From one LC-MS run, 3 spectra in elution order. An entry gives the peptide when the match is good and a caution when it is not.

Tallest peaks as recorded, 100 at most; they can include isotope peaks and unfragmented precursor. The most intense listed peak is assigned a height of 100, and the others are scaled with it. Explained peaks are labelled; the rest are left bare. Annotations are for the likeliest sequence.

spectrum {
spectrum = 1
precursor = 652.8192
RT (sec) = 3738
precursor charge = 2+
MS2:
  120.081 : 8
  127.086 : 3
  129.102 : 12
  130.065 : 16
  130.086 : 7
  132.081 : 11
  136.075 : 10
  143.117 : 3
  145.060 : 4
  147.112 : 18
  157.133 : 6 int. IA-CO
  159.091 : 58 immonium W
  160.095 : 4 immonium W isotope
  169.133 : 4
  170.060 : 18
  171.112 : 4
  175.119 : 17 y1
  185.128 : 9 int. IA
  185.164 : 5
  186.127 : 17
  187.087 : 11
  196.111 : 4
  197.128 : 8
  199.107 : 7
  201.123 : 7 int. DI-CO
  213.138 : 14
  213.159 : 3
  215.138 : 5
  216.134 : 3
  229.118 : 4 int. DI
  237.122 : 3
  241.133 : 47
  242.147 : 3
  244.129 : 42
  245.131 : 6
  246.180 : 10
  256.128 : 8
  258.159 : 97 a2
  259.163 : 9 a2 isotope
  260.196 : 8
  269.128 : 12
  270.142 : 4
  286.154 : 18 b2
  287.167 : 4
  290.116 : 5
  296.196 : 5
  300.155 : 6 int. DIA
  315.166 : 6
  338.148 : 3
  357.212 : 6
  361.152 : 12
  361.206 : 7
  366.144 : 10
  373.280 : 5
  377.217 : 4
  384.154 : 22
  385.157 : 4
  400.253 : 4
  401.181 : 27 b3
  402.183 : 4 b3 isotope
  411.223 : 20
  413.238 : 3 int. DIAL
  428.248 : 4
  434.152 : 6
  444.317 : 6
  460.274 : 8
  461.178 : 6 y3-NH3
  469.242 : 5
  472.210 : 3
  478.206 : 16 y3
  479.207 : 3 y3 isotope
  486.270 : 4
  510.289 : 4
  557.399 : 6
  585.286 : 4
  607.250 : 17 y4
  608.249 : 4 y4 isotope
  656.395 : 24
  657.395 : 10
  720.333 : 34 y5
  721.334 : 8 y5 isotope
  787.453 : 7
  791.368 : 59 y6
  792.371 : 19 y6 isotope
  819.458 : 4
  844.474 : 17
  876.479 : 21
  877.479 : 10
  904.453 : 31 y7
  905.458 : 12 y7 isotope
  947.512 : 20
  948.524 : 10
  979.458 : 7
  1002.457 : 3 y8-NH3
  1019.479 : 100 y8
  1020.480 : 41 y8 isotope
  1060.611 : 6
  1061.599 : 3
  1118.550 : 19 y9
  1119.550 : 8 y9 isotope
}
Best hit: WVDIALEC(pam)ER, probability 90%
Chemical formula: C57H89N15O18S
Order taken from the database: C8-E9

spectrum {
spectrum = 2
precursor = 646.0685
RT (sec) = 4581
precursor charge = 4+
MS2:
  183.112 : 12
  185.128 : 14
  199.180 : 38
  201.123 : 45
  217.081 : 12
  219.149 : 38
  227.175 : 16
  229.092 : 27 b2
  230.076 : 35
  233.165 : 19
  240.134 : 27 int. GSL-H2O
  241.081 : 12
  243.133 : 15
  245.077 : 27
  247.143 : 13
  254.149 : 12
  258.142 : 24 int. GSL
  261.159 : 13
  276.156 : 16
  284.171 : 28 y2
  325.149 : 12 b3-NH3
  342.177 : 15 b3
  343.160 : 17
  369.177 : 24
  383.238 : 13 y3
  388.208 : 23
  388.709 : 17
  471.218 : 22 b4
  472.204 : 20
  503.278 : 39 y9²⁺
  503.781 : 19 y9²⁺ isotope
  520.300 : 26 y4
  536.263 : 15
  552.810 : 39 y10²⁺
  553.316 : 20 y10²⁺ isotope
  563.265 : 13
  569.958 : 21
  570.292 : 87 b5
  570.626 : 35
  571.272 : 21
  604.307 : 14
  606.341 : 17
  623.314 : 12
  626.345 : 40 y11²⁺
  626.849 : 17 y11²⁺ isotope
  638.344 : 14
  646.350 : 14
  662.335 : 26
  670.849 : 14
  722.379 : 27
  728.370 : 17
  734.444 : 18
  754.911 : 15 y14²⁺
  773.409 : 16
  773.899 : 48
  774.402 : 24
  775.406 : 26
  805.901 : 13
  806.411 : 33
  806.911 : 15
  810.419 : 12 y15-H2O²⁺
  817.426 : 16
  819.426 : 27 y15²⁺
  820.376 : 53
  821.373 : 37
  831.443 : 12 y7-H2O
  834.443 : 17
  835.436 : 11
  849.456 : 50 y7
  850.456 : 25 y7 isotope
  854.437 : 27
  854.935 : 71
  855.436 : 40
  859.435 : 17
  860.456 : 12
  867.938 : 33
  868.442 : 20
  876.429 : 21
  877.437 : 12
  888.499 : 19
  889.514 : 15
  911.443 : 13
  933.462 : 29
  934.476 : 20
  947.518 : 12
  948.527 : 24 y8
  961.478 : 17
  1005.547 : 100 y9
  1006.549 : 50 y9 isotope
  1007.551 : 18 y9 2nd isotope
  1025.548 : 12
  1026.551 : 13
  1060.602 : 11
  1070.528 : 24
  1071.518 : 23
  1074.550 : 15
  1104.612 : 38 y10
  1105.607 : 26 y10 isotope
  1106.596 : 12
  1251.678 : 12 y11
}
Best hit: NNLEVEDEEGSLFVGVDTIHVHK selected as M+1, probability 55% or N(deam)NLEVEDEEGSLFVGVDTIHVHK, probability 20% or NN(deam)LEVEDEEGSLFVGVDTIHVHK, probability 10% or other, probability 15%

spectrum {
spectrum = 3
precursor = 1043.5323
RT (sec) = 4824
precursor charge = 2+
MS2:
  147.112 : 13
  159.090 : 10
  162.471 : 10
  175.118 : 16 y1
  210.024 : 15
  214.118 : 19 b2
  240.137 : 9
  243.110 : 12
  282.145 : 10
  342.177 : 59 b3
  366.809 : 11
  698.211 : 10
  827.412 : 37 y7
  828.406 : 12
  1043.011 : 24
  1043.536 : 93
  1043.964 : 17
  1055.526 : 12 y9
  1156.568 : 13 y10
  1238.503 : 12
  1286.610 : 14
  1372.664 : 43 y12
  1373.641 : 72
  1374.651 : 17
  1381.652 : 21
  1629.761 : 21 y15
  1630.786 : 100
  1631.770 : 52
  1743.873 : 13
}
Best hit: VNQIGSLSETLDAIEMAHR selected as M+2, probability 90%
Chemical formula: C87H146N26O31S
Order taken from the database: V1-N2, G5-L7, S8-E9, L11-D12, A13-H18

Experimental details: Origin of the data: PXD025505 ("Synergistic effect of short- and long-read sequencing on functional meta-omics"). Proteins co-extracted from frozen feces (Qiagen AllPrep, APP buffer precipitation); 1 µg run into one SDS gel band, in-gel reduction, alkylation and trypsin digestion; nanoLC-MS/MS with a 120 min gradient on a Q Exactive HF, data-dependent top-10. Sample conditions: organism: human gut metagenome; material: feces; clinical group: healthy; extract: protein fraction from sequential DNA/RNA/protein extraction, in-gel tryptic digest. The sample was digested using trypsin. Spectrometer: Q Exactive HF.